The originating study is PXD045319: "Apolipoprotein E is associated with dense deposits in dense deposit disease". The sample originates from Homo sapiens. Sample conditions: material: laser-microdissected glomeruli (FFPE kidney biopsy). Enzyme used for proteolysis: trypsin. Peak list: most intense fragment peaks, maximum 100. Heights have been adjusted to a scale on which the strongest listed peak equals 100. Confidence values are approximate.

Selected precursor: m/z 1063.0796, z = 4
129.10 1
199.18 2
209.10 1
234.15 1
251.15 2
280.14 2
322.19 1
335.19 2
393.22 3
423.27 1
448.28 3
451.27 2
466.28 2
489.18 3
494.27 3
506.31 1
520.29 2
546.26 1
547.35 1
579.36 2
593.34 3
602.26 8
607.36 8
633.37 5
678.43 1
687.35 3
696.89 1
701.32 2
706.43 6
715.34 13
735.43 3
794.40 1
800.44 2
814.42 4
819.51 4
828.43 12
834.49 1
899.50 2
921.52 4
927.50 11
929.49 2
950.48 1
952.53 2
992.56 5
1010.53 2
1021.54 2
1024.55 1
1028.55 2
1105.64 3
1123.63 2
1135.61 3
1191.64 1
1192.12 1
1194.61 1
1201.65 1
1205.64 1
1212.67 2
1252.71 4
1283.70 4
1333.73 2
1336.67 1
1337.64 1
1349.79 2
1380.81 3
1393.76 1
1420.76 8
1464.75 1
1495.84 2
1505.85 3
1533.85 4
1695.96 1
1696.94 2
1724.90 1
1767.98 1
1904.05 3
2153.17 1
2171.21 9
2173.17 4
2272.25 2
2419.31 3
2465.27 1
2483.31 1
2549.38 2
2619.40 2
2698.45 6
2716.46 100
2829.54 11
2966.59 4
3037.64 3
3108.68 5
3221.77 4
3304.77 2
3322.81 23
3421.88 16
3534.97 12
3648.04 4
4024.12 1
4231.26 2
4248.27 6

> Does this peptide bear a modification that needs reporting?
Yes. Mods: trioxidation on C5.

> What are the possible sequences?
1. LLSHC(triox)LLVTLAAHLPAEFTPAVHASLDKFLASVSTVLTSK, probability 0.90

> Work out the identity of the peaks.
129.10 is y1-H2O; 199.18 is a2; 209.10 is int AH; 234.15 is y2; 251.15 is int HL; 280.14 is int AAH; 322.19 is int AHL; 335.19 is y3; 393.22 is int LAAH; 423.27 is a4; 448.28 is y4; 451.27 is b4; 489.18 is int LSHC(triox); 546.26 is int PAEFT; 547.35 is y5; 602.26 is b5; 687.35 is a6; 715.34 is b6; 735.43 is y7; 800.44 is a7; 828.43 is b7; 834.49 is y8; 899.50 is a8; 921.52 is y9; 927.50 is b8; 952.53 is y18^2; 992.56 is y10; 1010.53 is b9-H2O; 1028.55 is b9; 1105.64 is y11; 1123.63 is b10-H2O; 1201.65 is y23-NH3^2; 1212.67 is b11; 1252.71 is y12; 1283.70 is b12; 1380.81 is y13; 1420.76 is b13; 1495.84 is y14; 1505.85 is a14; 1533.85 is b14; 1695.96 is y16; 1767.98 is y34^2; 1904.05 is y18; 2171.21 is y21; 2272.25 is y22; 2419.31 is y23; 2483.31 is b23; 2619.40 is y25; 2698.45 is y26-H2O; 2716.46 is y26; 2829.54 is y27; 2966.59 is y28; 3037.64 is y29; 3108.68 is y30; 3221.77 is y31; 3304.77 is y32-H2O; 3322.81 is y32; 3421.88 is y33; 3534.97 is y34; 3648.04 is y35